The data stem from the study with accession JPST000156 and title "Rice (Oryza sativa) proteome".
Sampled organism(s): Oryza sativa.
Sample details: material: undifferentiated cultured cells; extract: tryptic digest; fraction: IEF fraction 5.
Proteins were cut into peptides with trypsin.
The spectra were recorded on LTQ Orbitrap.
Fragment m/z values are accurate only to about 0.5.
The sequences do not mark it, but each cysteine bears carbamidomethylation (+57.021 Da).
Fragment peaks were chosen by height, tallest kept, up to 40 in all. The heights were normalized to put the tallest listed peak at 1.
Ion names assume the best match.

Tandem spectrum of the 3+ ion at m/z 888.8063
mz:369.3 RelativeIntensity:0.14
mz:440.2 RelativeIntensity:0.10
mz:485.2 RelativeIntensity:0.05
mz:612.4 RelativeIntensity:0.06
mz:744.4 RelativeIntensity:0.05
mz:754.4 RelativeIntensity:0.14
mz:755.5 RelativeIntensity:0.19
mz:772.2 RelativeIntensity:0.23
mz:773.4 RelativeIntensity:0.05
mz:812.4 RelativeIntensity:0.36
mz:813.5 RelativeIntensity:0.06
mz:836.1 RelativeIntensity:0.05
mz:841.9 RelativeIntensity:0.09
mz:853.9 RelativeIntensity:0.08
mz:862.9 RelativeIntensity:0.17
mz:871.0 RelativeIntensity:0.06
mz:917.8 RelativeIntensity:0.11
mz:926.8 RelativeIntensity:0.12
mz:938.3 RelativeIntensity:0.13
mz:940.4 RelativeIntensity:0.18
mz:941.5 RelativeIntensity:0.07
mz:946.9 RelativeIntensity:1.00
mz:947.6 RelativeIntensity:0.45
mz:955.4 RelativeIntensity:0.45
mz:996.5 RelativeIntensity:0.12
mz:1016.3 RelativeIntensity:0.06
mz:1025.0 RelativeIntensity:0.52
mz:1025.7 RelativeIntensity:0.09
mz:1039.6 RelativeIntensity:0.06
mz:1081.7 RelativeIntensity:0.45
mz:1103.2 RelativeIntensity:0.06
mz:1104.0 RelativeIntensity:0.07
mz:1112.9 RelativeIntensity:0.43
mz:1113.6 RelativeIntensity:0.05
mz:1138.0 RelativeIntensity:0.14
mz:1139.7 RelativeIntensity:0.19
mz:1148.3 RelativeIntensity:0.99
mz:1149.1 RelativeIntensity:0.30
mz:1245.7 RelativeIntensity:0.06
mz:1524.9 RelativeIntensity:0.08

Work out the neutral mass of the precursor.
The neutral mass is 2663.397 Da, from (m/z − 1.00728) × 3.

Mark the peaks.
y3 (369.3), y4 (440.2), b5-H2O (485.2), a8 (744.4), b8-H2O (754.4), y7 (755.5), b8 (772.2), y8 (812.4), y24+++ (836.1), y16++ (841.9), b17-H2O++ (853.9), b17++ (862.9), b18++ (926.8), y18-H2O++ or y18-NH3++ (938.3), y9 (940.4), y9 isotope (941.5), y18++ (946.9), b19++ (955.4), y19++ (996.5), y20++ (1025.0), y21++ (1081.7), b22-H2O++ (1104.0), b22++ (1112.9), y22++ (1138.0), b23-H2O++ (1139.7), b23++ (1148.3), b25++ (1245.7)

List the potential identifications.
ASACLLGVPLGHNSSFLQGPAFAPPR (confident, 99%)

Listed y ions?
y3, y4, y7, y8, y9, y16, y18, y19, y20, y21, y22 and y24.